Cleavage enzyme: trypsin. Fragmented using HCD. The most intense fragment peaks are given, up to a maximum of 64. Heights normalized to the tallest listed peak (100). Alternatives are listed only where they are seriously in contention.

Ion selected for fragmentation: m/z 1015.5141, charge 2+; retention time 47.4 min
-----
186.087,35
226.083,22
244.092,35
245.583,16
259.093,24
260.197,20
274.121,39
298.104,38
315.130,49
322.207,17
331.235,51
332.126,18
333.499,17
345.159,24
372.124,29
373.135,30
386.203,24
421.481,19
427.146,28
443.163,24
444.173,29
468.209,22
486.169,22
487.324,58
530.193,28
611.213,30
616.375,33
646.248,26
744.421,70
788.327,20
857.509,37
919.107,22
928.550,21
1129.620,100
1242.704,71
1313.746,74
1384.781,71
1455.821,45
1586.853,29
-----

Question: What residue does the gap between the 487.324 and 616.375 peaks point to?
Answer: A difference of 129.051 is observed; it matches glutamate (E), residue mass 129.043.

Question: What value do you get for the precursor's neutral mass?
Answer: Multiplying (m/z − 1.00728) by 2 gives a neutral mass of 2029.014 Da.

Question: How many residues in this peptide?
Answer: A total of 20 residues.

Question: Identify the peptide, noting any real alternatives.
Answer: ANEEMAAAINSALQEGVALK (prob. 0.99)

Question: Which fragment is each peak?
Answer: 260.197 is y2 | 331.235 is y3 | 487.324 is y5 | 616.375 is y6 | 744.421 is y7 | 857.509 is y8 | 928.550 is y9 | 1129.620 is y11 | 1242.704 is y12 | 1313.746 is y13 | 1384.781 is y14 | 1455.821 is y15 | 1586.853 is y16 | 186.087 is b2 | 315.130 is b3 | 444.173 is b4 | 646.248 is b6 | 788.327 is b8 | 298.104 is b3-NH3 | 427.146 is b4-NH3 | 226.083 is int NE-H2O | 244.092 is int NE | 259.093 is int EE | 274.121 is int MAA | 332.126 is int EMA | 345.159 is int MAAA | 373.135 is int NEE | 386.203 is int AINS